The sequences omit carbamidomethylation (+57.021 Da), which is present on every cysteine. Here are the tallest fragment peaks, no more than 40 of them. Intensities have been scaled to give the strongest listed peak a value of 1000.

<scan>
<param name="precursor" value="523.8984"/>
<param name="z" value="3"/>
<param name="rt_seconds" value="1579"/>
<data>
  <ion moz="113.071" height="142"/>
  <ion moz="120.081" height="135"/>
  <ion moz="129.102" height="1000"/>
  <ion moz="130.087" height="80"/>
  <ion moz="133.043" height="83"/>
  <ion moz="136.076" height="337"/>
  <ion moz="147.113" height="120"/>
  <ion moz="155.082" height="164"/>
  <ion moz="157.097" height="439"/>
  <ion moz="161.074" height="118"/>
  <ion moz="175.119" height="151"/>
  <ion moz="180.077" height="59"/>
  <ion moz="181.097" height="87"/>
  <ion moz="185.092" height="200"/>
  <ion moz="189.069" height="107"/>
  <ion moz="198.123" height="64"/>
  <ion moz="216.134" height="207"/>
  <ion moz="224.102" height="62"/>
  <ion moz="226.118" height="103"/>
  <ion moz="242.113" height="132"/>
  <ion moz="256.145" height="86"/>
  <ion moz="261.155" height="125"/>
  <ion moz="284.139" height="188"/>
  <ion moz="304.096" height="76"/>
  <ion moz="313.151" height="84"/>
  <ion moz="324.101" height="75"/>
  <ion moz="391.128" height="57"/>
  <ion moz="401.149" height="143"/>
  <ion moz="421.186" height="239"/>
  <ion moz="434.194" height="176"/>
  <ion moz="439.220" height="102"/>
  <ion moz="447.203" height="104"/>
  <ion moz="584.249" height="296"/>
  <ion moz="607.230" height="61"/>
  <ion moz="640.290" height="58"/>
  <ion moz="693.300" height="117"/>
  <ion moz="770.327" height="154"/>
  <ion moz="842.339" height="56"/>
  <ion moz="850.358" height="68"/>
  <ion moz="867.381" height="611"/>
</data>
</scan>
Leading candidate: SPGMDSKPWYCNK, 99%
Modifications: only the fixed ones | Chemical formula: C68H100N18O21S2 | Calculated mass: 1568.6752 Da | Intensity explained: 85% | Bonds covered: 8 of 12 | Measured neutral mass: 1568.673 Da
Peaks accounted for:
129.102,y1-H2O
867.381,y6
157.097,a2
136.076,imm(Y)
584.249,y4
421.186,y3
216.134,SK internal
185.092,b2
284.139,PW internal
434.194,y6 2+
155.082,PG internal
770.327,y5
401.149,PGMD internal
242.113,b3
261.155,y2
147.113,y1
161.074,GM-CO internal
693.300,y11 2+
189.069,GM internal
447.203,PWY internal
256.145,PW-CO internal
133.043,imm(C(cam))
130.087,y1-NH3
304.096,GMD internal
324.101,YC internal
850.358,y6-NH3
198.123,SK-H2O internal
224.102,b3-H2O
607.230,PWYC internal
391.128,GMDS internal

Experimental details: Experimental condition: run type: standard. Precursor fragmentation: HCD. Source: synthetic peptides.